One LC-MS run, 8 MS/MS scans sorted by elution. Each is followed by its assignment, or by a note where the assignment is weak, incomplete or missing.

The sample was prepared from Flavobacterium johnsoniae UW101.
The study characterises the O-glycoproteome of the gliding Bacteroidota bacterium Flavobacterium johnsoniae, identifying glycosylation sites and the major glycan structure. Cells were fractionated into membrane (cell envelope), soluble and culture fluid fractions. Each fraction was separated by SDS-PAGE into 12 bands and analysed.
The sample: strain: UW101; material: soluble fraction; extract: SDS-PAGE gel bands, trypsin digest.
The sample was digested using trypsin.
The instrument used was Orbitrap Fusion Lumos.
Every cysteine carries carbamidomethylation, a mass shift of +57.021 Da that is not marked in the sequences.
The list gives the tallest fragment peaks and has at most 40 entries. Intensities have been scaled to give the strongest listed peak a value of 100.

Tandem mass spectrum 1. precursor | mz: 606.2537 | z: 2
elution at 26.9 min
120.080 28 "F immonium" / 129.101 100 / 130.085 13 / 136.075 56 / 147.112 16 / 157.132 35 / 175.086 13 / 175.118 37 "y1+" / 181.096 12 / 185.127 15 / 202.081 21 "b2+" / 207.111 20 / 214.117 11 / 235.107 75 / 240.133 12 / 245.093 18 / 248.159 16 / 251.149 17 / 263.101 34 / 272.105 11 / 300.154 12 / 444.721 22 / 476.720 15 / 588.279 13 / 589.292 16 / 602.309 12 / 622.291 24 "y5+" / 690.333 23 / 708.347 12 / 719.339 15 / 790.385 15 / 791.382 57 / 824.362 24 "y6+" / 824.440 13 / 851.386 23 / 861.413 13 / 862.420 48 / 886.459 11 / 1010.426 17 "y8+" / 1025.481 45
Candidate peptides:
#1 SNADW(ox)GNFER 40%

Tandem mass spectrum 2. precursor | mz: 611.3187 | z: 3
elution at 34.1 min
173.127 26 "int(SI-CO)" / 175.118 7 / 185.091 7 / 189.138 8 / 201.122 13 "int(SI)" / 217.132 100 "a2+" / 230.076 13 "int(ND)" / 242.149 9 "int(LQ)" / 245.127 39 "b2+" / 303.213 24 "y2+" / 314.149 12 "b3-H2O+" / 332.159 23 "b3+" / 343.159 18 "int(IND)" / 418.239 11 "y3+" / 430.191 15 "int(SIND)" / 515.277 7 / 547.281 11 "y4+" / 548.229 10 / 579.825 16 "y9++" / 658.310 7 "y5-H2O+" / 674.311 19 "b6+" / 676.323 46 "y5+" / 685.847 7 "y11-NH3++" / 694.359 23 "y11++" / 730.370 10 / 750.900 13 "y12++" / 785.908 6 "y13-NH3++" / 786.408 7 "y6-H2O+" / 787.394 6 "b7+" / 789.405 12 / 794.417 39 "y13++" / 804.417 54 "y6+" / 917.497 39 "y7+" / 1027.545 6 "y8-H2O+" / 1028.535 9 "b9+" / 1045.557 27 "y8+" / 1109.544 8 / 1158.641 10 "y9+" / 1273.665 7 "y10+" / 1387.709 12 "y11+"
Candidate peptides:
#1 (+26)-FASINDLQIKEEDRK 85%

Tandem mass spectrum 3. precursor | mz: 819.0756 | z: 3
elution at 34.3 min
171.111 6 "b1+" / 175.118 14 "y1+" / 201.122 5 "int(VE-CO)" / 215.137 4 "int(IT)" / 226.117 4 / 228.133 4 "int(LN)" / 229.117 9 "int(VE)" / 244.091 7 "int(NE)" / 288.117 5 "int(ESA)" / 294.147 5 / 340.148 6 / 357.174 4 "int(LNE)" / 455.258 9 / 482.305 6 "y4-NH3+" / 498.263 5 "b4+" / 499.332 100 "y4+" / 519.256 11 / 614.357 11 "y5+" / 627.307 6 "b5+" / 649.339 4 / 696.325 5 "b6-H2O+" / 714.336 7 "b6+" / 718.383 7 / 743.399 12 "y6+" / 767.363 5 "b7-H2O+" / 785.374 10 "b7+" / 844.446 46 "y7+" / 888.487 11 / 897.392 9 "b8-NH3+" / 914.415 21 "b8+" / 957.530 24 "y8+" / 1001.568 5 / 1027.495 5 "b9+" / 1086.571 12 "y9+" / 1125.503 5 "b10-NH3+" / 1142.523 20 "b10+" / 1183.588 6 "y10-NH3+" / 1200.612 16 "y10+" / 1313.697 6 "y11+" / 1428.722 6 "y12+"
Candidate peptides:
#1 (ac)-KNNVESAEIDLNEITEDPVKR 90%

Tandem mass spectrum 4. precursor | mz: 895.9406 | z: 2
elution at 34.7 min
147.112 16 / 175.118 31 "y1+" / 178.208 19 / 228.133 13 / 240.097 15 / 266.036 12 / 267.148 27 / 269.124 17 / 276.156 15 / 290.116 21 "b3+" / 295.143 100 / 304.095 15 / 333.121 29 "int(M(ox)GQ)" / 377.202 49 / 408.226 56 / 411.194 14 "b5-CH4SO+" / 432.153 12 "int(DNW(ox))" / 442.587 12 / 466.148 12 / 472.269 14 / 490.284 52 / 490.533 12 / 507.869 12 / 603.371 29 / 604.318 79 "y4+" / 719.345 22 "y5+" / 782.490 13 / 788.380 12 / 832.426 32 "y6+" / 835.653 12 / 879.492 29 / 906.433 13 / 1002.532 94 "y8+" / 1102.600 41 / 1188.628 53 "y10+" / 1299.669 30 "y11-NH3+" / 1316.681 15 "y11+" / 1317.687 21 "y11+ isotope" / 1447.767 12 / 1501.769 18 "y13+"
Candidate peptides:
#1 AAM(ox)GQQSVGIIDNW(ox)LR 70%

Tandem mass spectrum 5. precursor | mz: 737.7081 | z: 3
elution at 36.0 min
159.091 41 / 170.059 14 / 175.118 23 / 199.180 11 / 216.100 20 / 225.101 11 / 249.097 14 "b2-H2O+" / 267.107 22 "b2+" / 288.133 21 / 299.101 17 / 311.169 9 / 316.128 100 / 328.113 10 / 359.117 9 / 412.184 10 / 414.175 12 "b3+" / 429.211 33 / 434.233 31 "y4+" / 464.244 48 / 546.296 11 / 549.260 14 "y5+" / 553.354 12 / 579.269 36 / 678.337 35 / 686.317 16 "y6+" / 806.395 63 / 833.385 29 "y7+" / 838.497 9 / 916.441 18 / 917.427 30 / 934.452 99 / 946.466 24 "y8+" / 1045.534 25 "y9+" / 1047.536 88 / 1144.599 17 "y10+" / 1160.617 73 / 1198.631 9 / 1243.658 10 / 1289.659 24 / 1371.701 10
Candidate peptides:
#1 EHFKPDDVVVVLFHDSGSR(me2) 50%

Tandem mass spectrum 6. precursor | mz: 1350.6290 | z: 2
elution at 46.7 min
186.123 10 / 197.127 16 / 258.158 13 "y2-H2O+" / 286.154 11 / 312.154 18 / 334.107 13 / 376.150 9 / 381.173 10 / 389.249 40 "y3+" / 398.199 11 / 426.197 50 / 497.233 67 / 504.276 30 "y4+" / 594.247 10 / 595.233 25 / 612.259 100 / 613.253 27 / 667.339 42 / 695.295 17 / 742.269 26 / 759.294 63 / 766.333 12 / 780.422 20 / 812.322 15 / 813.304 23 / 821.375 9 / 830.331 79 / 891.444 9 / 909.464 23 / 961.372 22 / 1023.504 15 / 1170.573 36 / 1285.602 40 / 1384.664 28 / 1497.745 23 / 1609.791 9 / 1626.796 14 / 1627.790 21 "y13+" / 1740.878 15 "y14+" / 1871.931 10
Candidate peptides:
#1 LDSLFN(deam)MHLPDKYFENTEDITR selected as M+1 25%
#2 LDSLFNMHLPDKYFEN(deam)TEDITR selected as M+1 20%

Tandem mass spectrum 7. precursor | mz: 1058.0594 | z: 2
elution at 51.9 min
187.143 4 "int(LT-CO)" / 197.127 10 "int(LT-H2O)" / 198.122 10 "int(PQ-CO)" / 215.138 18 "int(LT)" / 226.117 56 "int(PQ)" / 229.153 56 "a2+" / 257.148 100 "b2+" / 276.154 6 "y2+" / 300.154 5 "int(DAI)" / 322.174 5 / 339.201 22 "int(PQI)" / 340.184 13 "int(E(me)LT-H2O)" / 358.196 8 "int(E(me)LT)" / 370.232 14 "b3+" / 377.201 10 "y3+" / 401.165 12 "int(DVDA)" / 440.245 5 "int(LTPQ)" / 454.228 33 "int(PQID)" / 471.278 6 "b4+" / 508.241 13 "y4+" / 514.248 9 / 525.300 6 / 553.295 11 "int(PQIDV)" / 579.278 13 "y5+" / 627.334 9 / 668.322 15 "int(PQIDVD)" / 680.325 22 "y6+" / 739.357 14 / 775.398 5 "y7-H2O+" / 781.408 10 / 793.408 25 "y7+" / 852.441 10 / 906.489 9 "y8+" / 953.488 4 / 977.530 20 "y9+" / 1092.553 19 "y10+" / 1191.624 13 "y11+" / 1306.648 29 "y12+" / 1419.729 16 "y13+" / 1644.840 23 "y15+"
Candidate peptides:
#1 IE(me)LTPQIDVDAILTAMTEK 90%

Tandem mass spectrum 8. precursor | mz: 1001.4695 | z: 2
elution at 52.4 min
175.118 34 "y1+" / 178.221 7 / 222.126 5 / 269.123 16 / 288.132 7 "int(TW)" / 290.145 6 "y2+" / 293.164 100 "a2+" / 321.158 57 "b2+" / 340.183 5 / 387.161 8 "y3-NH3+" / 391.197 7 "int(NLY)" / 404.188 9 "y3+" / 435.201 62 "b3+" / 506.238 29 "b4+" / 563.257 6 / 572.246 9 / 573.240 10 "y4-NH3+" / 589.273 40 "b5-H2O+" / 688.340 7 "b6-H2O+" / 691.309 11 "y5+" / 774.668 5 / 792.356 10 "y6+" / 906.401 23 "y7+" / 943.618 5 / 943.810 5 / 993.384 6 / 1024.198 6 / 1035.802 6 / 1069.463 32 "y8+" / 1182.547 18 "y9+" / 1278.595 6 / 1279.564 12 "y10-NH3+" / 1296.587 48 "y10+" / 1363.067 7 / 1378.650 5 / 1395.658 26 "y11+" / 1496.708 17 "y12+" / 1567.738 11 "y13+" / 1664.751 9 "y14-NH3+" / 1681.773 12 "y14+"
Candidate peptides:
#1 (+26)-FFNATVNLYNTTWNDR 85%